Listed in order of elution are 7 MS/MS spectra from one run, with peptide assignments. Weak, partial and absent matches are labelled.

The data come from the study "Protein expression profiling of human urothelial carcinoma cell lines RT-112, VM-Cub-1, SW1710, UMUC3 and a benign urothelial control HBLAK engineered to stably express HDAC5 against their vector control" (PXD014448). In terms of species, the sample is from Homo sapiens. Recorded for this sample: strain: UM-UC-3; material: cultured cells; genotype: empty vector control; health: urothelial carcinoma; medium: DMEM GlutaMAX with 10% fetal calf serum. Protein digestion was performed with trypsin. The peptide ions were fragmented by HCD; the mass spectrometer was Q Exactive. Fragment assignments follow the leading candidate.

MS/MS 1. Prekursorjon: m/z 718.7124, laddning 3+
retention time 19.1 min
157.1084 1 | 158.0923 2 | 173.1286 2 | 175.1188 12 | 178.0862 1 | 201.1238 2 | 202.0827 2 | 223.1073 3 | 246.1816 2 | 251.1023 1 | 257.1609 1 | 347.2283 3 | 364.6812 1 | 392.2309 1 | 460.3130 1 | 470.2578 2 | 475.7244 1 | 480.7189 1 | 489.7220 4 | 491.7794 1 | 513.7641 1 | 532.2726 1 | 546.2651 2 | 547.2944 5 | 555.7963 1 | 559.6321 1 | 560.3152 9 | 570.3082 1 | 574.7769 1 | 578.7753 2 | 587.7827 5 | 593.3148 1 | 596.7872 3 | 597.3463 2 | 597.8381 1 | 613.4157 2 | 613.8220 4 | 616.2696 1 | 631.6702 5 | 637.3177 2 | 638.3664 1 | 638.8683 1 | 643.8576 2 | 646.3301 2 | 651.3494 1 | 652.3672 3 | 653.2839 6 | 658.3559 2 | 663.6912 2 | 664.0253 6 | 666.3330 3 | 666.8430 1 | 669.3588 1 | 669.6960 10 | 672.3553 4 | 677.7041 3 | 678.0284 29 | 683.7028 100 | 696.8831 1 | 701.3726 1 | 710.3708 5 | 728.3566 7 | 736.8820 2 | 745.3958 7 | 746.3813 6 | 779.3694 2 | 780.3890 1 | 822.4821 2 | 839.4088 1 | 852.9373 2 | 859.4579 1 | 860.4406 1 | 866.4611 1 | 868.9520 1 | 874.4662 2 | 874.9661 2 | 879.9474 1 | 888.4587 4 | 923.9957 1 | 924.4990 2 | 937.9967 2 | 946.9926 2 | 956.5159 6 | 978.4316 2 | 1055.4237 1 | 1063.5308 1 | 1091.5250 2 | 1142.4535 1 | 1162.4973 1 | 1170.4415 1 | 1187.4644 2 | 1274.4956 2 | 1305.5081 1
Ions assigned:
y1: 175.1188
y5: 560.3152
y7: 746.3813
y8: 859.4579
y9: 956.5159
b2^2+: 157.1084
b4: 570.3082
b7^2+: 470.2578
y1-NH3: 158.0923
y2-NH3: 257.1609
Interpretation: RRQEQIQAM[+57.0215]PLADSQAVR
Reliability: 40%
Other candidates: n/a

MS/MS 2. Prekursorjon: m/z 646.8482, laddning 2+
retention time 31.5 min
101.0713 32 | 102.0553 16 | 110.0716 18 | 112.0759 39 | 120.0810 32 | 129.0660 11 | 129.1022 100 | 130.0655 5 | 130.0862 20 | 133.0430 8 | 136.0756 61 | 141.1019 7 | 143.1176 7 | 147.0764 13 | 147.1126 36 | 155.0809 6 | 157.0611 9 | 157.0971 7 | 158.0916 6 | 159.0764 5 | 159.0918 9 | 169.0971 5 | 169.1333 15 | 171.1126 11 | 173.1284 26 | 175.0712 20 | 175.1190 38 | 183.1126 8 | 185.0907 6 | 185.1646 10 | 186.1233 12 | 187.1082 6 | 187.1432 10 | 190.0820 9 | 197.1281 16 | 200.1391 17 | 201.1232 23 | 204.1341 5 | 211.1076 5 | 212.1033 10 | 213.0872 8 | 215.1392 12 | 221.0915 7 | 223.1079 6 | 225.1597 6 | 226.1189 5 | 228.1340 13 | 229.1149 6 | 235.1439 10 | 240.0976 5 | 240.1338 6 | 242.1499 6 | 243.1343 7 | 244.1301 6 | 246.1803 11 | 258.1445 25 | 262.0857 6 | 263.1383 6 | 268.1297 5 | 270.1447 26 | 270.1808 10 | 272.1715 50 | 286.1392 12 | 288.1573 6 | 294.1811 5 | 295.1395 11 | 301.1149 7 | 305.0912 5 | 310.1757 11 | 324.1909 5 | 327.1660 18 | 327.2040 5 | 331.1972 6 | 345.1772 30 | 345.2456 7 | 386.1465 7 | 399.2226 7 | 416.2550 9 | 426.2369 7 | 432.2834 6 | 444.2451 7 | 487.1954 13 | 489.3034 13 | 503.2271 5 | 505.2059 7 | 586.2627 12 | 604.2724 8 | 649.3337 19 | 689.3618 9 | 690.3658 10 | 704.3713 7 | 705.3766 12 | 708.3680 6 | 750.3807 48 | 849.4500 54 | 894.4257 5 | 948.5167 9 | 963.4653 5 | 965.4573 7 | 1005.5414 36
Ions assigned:
y1: 147.1126
y7: 849.4500
y8: 948.5167
y9: 1005.5414
b2: 201.1232
b3: 288.1573
b4: 345.1772
b5: 444.2451
y1-H2O: 129.1022
y1-NH3: 130.0862
y2-H2O: 244.1301
b2-H2O: 183.1126
b3-H2O: 270.1447
b4-H2O: 327.1660
b5-H2O: 426.2369
a2: 173.1284
imm. F: 120.0810
Interpretation: VTSGVK[+57.0215]PASFDK
Reliability: 70%
Other candidates: n/a

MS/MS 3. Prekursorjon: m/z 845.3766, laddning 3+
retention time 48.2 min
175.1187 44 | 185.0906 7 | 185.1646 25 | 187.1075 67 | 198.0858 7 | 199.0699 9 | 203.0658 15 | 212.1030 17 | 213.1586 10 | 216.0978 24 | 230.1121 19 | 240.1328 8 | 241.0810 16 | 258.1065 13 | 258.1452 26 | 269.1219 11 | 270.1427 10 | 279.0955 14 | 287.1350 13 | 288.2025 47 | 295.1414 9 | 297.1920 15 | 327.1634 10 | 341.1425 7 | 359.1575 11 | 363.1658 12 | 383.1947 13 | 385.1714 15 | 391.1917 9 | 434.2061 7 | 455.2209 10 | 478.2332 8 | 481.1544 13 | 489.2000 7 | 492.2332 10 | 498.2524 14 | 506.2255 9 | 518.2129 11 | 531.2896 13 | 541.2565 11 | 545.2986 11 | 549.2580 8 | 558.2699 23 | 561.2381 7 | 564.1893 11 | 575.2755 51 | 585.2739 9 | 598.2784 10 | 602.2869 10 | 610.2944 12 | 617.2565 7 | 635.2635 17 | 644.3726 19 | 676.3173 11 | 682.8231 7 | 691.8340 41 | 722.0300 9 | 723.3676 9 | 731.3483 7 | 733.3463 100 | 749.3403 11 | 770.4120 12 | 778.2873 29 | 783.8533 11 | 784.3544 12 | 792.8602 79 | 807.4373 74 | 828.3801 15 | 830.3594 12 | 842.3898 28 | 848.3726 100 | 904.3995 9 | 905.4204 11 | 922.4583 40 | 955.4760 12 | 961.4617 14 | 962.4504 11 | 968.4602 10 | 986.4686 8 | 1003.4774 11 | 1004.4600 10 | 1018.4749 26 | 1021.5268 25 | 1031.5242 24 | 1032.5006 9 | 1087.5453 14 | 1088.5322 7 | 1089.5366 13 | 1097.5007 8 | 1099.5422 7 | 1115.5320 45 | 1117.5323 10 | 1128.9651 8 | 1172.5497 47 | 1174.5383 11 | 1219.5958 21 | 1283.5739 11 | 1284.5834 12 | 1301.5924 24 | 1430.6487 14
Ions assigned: no ion series assigned
Interpretation: no confident match

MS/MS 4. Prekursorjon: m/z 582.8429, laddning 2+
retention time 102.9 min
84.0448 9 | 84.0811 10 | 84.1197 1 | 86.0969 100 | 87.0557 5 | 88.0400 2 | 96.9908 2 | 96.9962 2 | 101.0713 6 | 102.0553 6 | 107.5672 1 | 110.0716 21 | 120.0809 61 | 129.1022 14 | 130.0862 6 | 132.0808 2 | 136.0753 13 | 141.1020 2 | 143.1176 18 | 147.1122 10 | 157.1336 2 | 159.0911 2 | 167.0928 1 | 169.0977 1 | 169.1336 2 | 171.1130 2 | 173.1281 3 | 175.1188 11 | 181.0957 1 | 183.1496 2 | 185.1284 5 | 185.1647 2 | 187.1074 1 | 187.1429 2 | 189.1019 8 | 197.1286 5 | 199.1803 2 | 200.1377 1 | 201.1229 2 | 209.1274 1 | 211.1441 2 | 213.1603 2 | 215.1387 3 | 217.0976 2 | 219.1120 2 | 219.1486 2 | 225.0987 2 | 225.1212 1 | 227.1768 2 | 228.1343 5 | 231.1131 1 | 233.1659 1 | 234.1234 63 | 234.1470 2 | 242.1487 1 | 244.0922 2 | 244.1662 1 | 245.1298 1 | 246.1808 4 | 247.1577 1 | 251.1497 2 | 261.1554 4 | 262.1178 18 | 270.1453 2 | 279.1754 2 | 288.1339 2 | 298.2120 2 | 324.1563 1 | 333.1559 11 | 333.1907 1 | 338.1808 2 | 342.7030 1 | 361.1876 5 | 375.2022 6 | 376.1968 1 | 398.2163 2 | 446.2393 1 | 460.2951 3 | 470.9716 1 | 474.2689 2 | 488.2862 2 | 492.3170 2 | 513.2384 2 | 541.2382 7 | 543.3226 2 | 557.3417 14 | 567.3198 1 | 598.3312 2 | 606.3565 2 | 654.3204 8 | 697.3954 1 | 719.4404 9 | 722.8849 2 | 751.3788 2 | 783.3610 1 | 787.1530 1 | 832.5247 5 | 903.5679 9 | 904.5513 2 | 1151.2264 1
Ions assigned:
y1: 147.1122
y2: 246.1808
y4: 492.3170
y5: 606.3565
y6: 719.4404
y7: 832.5247
y8: 903.5679
b2: 262.1178
b3: 333.1559
b4: 446.2393
y1-H2O: 129.1022
y1-NH3: 130.0862
a1: 87.0557
a2: 234.1234
internal-AL-CO: 157.1336
internal-AL: 185.1284
internal-LL-CO: 199.1803
internal-LN-CO: 200.1377
internal-FA: 219.1120
internal-LL: 227.1768
internal-LN: 228.1343
internal-ALL: 298.2120
internal-NFV: 361.1876
internal-LNF: 375.2022
internal-LNFV: 474.2689
internal-LLNF: 488.2862
imm. K-NH3: 84.0811
imm. L/I: 86.0969
imm. F: 120.0809
Interpretation: [+57.0215]-GFALLNFVVK
Reliability: 70%
Other candidates: n/a

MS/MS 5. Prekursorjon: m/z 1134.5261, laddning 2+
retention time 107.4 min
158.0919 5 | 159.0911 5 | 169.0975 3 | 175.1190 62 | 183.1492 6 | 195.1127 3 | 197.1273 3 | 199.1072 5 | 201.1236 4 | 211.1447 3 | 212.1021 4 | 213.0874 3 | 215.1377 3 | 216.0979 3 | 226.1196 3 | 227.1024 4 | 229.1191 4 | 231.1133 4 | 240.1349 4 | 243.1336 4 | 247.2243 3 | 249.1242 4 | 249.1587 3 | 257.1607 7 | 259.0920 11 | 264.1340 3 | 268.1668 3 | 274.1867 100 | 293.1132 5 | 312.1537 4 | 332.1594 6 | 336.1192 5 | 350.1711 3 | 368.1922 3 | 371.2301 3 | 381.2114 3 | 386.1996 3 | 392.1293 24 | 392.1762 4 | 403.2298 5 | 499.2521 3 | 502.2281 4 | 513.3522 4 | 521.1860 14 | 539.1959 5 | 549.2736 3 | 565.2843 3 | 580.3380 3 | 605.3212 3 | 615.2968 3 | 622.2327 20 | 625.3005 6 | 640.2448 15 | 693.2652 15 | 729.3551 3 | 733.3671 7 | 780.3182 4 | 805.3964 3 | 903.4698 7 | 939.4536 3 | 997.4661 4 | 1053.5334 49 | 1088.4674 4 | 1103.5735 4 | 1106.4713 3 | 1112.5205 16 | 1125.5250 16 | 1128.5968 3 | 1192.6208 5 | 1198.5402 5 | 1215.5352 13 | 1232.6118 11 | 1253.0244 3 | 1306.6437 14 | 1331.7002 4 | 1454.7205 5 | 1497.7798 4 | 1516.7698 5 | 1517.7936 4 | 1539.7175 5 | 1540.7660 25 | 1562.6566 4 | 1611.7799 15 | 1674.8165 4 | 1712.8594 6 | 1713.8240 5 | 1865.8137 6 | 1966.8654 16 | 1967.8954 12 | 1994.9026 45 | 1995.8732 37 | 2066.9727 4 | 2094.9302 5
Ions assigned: no ion series assigned
Interpretation: unassigned

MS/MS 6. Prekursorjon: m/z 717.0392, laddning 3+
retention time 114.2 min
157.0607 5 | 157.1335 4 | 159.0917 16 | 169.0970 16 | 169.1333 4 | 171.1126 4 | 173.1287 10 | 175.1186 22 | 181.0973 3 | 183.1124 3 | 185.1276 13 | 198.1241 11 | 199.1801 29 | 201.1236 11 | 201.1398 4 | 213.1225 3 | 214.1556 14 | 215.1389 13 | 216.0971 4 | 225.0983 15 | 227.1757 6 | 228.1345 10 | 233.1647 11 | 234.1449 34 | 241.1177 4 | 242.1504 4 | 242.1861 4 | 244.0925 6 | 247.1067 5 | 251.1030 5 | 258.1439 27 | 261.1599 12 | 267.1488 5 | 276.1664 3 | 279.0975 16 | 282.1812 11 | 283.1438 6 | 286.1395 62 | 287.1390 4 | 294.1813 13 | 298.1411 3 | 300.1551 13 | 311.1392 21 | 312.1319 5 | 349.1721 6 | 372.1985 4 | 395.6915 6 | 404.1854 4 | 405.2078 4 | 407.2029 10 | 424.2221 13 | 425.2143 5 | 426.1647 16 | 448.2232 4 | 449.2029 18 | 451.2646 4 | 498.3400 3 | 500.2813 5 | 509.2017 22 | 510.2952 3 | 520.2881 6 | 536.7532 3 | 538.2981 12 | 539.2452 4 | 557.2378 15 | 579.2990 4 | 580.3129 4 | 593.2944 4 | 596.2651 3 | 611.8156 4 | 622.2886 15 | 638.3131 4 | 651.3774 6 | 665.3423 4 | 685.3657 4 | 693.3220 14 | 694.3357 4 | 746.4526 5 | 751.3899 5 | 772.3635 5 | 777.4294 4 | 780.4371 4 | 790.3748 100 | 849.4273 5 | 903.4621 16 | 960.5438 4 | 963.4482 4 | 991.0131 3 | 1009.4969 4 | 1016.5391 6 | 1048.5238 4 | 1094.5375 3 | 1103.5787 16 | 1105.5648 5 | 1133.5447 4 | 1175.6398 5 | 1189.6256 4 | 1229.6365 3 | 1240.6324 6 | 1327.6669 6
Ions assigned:
y2: 234.1449
y3: 349.1721
y4: 509.2017
y5: 622.2886
y6: 693.3220
y7: 790.3748
y7^2+: 395.6915
y8: 903.4621
y9: 1016.5391
y10: 1103.5787
y11: 1240.6324
y12: 1327.6669
y14^2+: 777.4294
b1: 171.1126
b2: 286.1395
b3: 449.2029
b4: 596.2651
y7-H2O: 772.3635
y11-H2O^2+: 611.8156
a2: 258.1439
internal-LPA: 282.1812
internal-SHS: 312.1319
internal-YFL: 424.2221
internal-LSHS: 425.2143
internal-DYF: 426.1647
internal-LLSH: 451.2646
internal-PALC[+57.0215]D: 557.2378
Interpretation: [+57.0215]-LDYFLLSHSLLPALC[+57.0215]DSK
Reliability: 90%
Other candidates: n/a

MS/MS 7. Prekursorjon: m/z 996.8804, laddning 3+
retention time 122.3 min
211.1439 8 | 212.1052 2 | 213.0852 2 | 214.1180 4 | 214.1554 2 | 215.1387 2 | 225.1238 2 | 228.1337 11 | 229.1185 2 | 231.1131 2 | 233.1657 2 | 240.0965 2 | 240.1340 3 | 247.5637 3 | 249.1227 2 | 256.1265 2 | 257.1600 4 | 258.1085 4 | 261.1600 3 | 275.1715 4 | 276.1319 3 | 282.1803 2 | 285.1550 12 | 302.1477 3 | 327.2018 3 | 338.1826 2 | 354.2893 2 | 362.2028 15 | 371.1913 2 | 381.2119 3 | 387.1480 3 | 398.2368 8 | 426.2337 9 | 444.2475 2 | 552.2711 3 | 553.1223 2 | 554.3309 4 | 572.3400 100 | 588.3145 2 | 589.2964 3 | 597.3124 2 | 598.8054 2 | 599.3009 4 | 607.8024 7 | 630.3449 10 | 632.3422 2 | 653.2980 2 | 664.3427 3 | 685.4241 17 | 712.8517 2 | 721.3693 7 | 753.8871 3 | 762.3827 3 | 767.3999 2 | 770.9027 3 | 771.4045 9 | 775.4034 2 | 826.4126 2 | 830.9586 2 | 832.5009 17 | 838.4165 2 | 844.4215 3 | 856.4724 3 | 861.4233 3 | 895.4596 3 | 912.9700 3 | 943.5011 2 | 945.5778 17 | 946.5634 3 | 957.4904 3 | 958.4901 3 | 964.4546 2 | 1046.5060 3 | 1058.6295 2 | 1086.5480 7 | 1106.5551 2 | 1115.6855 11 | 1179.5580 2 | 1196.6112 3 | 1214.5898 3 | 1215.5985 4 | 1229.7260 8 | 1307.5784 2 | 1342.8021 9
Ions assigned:
y13^2+: 830.9586
b2: 261.1600
b8: 844.4215
b10: 1086.5480
b8-H2O: 826.4126
a2: 233.1657
Interpretation: FLAGTQPEEIQIFLDLLFEPVRHFK selected as M+1
Reliability: 60%
Other candidates: n/a